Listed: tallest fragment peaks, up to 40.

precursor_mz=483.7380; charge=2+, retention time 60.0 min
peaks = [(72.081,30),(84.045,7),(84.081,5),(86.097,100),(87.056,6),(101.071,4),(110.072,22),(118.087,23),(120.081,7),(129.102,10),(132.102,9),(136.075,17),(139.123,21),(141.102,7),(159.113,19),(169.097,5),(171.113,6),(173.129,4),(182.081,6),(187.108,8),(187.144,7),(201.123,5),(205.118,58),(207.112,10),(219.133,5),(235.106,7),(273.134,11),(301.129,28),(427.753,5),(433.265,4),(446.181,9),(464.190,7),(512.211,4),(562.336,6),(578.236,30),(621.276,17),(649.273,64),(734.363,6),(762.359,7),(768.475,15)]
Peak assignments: immonium V 72.081, immonium L/I 86.097, immonium N 87.056, immonium H 110.072, y1 118.087, immonium Y 136.075, IS-CO internal 173.129, y2-H2O 187.108, IS internal 201.123, y2 205.118, a2 273.134, b2 301.129, b3-H2O 446.181, b3 464.190, YYNA internal 512.211, b4 578.236, a5 621.276, b5 649.273, a6 734.363, b6 762.359
ID: HYYNAISV
Posterior probability: 99%
PTMs: none; Monoisotopic mass: 965.4607 Da; Precursor error: +0.8 ppm; Cleavages seen: 6 of 7; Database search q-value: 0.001; Protein match: RNA polymerase-associated protein CTR9 homolog (CTR9, Q6PD62)

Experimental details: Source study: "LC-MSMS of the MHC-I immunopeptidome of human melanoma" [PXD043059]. The biological material was derived from Homo sapiens. Sample conditions: extract: MHC class I immunoprecipitated peptides. Data were acquired on peptides that had not been treated with a protease. Measurements were performed with orbitrap as the instrument.